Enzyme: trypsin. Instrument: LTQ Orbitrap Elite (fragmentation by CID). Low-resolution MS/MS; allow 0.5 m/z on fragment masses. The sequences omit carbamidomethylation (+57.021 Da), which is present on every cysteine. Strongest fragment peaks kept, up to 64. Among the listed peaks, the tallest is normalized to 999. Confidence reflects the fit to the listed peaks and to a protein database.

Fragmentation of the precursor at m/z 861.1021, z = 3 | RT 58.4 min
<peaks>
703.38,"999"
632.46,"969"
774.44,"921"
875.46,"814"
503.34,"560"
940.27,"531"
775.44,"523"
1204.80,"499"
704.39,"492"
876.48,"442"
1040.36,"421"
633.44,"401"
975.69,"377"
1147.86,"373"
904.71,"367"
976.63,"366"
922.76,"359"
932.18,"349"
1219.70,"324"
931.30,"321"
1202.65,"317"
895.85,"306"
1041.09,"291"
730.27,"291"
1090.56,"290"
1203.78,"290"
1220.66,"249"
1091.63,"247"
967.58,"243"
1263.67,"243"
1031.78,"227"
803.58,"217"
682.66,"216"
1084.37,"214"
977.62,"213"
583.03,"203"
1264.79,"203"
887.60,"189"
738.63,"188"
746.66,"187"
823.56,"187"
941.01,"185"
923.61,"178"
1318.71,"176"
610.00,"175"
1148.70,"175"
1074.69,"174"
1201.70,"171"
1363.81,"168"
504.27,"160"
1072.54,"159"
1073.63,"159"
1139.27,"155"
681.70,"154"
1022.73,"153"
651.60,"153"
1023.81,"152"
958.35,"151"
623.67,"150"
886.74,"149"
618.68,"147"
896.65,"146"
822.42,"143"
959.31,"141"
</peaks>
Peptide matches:
- LEHTINNLDNVVENTTAAESQIR [0.99]
PTMs: none | Chemical formula: C107H177N33O41 | Matched intensity: 56% | Bond coverage: 12 of 22 | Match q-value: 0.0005 | Order not shown by the fragments: L1-N7, L8-N10, S20-Q21, I22-R23
Ion assignments: 703.38 = y6, 632.46 = y5 or b11^2+, 774.44 = y7, 875.46 = y8, 503.34 = y4, 940.27 = b17^2+, 775.44 = y7 isotope, 704.39 = y6 isotope, 876.48 = y8 isotope, 1040.36 = b19^2+, 975.69 = b18^2+, 1147.86 = b21^2+, 904.71 = b16^2+, 1219.70 = y11, 1090.56 = y10, 1220.66 = y11 isotope, 1091.63 = y10 isotope, 1263.67 = b11, 803.58 = b14^2+, 583.03 = b10^2+, 1264.79 = b11 isotope, 746.66 = b13^2+, 1318.71 = y12, 1074.69 = b20-18^2+, 504.27 = y4 isotope, 1072.54 = y10-18, 822.42 = b7